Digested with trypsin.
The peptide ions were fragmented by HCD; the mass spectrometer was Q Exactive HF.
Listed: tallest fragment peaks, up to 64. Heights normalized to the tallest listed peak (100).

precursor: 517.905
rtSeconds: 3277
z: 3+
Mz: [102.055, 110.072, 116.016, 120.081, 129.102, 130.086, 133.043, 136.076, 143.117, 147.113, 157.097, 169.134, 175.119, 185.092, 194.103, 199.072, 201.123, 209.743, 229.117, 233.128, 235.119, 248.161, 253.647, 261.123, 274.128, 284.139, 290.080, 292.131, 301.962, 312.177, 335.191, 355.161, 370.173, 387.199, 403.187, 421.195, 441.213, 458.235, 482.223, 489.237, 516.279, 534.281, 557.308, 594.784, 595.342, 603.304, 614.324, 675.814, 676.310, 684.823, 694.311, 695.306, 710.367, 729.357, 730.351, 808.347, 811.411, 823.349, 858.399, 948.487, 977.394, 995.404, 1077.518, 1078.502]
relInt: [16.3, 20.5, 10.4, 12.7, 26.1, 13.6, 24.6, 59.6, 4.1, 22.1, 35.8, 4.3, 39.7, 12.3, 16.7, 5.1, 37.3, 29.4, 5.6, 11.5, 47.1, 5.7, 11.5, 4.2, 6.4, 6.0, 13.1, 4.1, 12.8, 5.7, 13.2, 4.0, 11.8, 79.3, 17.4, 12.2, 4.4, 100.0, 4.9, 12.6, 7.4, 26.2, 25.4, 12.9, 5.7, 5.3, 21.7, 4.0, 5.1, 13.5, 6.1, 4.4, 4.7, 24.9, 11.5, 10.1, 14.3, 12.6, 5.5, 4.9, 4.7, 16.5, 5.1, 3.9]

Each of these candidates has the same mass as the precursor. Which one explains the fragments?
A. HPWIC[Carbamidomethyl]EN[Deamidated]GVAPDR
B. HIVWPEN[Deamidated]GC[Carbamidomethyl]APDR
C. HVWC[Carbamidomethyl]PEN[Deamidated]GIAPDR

HPWIC[Carbamidomethyl]EN[Deamidated]GVAPDR, candidate A.

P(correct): 99%
Fragment annotation: imm E at 102.055, imm H at 110.072, int(GV-CO) at 129.102, imm C(cam) at 133.043, int(GV) at 157.097, y1 at 175.119, y3++ at 194.103, b2 at 235.119, int(PW) at 284.139, int(C[Carbamidomethyl]E) at 290.080, y3-NH3 at 370.173, y3 at 387.199, b3-H2O at 403.187, b3 at 421.195, y4-NH3 at 441.213, y4 at 458.235, b4-H2O at 516.279, b4 at 534.281, y5 at 557.308, y6 at 614.324, b5-H2O at 676.310, b5 at 694.311, y7 at 729.357, b6 at 823.349, y8 at 858.399, b8-H2O at 977.394, b8 at 995.404